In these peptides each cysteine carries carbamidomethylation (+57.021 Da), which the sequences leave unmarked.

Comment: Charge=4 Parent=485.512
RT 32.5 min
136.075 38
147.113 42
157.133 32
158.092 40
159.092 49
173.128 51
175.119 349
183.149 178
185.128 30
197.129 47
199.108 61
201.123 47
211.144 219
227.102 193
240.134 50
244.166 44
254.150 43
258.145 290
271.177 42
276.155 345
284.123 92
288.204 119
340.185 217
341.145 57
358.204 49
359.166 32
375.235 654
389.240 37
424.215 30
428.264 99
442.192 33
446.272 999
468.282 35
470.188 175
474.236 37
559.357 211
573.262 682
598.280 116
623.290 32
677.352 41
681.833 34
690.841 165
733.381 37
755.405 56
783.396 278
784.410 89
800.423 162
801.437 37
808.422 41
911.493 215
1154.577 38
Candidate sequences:
- SDRVDPLKPEGGELASLR, probability 99%
Mods: none
Molecular formula: C82H139N25O29
Theoretical neutral mass: 1938.0171 Da
Bond coverage: 9 of 17
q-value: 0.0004
Taxon: Caulobacter vibrioides
Precursor neutral mass: 1938.019 Da
Peptide ends: one end was not made by the enzyme
Order taken from the database: S1-R3, V4-D5, P6-L7, P9-E13
What each peak is: 157.133 internal LA-CO | 158.092 y1-NH3 | 173.128 internal SL-CO | 175.119 y1 | 183.149 internal PL-CO | 185.128 internal LA | 199.108 internal PE-CO | 201.123 internal SL | 211.144 internal PL | 227.102 internal PE | 271.177 y2-NH3 | 284.123 internal PEG | 288.204 y2 | 341.145 internal PEGG | 358.204 y3-NH3 | 359.166 b3 | 375.235 y3 | 428.264 y4-H2O | 446.272 y4 | 468.282 internal LKPE | 470.188 internal PEGGE | 559.357 y5 | 573.262 b5 | 681.833 b13-H2O^2 | 690.841 b13^2 | 755.405 a7 | 783.396 b7 | 911.493 b8

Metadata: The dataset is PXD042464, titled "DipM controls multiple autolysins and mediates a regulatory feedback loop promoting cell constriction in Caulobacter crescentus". The sample derives from Caulobacter vibrioides. Sample conditions: strain: NA1000 derivative; material: cells; extract: anti-FLAG co-immunoprecipitation after formaldehyde crosslinking. The enzyme used for digestion was trypsin. These are HCD spectra acquired on Q Exactive Plus.